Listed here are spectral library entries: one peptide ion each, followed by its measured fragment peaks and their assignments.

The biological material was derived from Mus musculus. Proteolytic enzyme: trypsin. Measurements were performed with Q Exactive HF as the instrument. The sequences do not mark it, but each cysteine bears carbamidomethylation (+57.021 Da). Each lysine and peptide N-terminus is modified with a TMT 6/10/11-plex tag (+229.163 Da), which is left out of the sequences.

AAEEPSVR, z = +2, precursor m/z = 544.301
120.0812 67
136.0759 63
141.1025 54
142.0978 54
155.0818 76
157.0974 43 internal PS-CO
157.1087 48 y1-H2O
158.0926 144 y1-NH3
159.1131 42 internal SV-CO
166.1466 76
167.0818 64 internal PS-H2O
173.0924 45
175.1192 693 y1
175.1566 52
176.1599 58
185.0923 68 internal PS
187.1079 46 internal SV
188.1598 122
211.4388 55
211.4464 114
212.0609 53
226.0766 60
227.1756 45
229.9987 77
230.1704 999 tag ion
248.1811 168
257.1609 80 y2-NH3
266.1500 59 internal PSV-H2O
273.2125 126 a1
274.1878 52 y2
284.1606 78 internal PSV
301.2074 154 b1
312.0767 53
344.2502 51 a2
344.2678 144
356.0666 158
372.2446 128 b2
376.2758 231
400.0559 43
423.2354 53
431.2918 86
440.2612 86 y4-H2O
441.2460 161 y4-NH3
458.2723 463 y4
463.3082 102
466.2639 88
473.2919 81 a3
473.3291 68
478.2775 61
492.2658 76
501.2873 331 b3
512.3037 84
587.3147 83 y5
595.3203 44
602.3353 149 a4
616.3572 89
630.3303 406 b4
786.4185 53 a6
787.3942 47 y7
796.4058 87 b6-H2O
814.4150 121 b6
913.4468 42
929.4644 50
930.4686 250
Certainty: 0.99

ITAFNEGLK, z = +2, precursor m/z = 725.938
120.0811 82 immonium F
167.0929 12
169.1336 15
173.0923 12 internal TA
173.1497 48
175.1194 12
175.1565 25
186.1531 56
188.1598 74
189.4713 11
211.1445 12
221.1598 15
229.1670 25
230.1703 999 tag ion
235.1188 15
248.1807 54
304.0422 46
315.2593 205 a1
340.1320 16
343.2542 193 b1
358.2290 16
365.2393 17
376.2758 280 y1
390.2010 45
393.2332 58
394.2364 75
400.2751 15
416.3076 17 a2
426.2920 15 b2-H2O
444.3022 118 b2
447.3130 42
471.3121 16
473.3282 19
487.3444 17 a3
489.2694 23
489.3597 14 y2
490.3183 19
493.3069 21
515.3387 83 b3
530.3508 13
546.3820 144 y3
558.3427 15
612.3646 14
634.4129 56 a4
636.3373 21
657.4144 15 y4-H2O
662.4075 67 b4
671.4294 14
675.4246 64 y4
737.3852 13
765.3806 58
776.4503 42 b5
789.4681 39 y5
877.5007 15 a6
905.4907 14 b6
936.5334 24 y6
953.4996 15
962.5132 24 b7
1007.5722 40 y7
1108.6189 39 y8
1293.7328 14
1294.7371 41
1295.7476 57
Certainty: 0.99